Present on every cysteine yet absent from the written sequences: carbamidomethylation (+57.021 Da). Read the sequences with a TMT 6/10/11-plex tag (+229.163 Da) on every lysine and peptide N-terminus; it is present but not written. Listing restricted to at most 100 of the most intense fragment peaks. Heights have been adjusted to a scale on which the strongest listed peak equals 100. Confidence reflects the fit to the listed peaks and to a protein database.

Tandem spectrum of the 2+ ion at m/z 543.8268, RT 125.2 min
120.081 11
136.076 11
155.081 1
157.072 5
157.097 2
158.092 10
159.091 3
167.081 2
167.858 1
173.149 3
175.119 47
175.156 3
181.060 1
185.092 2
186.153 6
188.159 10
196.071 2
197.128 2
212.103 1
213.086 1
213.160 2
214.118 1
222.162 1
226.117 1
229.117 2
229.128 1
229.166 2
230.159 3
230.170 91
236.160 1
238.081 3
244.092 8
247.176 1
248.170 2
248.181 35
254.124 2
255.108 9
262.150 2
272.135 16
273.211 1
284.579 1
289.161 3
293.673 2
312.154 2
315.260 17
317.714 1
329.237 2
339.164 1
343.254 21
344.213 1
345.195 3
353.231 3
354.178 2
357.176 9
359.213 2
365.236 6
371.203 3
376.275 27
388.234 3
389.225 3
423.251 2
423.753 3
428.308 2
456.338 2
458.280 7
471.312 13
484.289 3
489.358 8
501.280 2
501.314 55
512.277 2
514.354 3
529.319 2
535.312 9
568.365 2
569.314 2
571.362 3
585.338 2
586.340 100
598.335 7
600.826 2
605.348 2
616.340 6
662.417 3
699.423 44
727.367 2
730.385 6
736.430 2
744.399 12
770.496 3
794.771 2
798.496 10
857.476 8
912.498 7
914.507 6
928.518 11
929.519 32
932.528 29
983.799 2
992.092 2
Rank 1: LQDLVNR
Match confidence: 0.99
Modifications: only the fixed ones; Chemical formula: C44[13C]4H84N13[15N]O14; Theoretical neutral mass: 1085.6396 Da; Explained intensity: 59%; Bond coverage: 6 of 6; Observed mass: 1085.639 Da; Order taken from the database: none
Peak assignments:
158.092	y1-NH3
175.119	y1
213.160	LV internal
214.118	VN internal
229.117	DL internal
230.170	intact tag
244.092	QD internal
272.135	y2-NH3
289.161	y2
315.260	a1
343.254	b1
357.176	QDL internal
371.203	y3-NH3
388.234	y3
471.312	b2
484.289	y4-NH3
501.314	y4
535.312	parent-NH3++
569.314	b3-NH3
586.340	b3
598.335	y5-H2O
616.340	y5
699.423	b4
727.367	y6-NH3
744.399	y6
770.496	a5
798.496	b5

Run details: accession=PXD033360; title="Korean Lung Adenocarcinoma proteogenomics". Material from Homo sapiens was analysed. The protease used was trypsin. Fragment spectra were generated by HCD and measured on Q Exactive.